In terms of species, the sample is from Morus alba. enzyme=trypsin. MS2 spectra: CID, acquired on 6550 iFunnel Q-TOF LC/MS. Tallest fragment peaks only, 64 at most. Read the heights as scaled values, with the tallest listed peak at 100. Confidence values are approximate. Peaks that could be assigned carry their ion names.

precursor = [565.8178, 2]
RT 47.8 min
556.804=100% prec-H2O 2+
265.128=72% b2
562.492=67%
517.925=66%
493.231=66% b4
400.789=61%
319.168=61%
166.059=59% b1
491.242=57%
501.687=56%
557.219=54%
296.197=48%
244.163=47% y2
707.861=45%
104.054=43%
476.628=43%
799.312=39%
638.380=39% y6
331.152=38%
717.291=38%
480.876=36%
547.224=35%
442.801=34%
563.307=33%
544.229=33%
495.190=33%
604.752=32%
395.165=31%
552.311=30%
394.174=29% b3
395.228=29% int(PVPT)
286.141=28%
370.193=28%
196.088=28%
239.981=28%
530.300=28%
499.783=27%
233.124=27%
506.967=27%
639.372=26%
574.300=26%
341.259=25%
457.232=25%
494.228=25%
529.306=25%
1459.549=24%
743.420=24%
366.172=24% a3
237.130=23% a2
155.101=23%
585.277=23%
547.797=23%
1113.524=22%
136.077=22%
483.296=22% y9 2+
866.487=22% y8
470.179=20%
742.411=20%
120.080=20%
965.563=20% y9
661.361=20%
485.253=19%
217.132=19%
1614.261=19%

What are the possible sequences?
[Formyl]-HVEVPVPTPK
Posterior probability: 0.85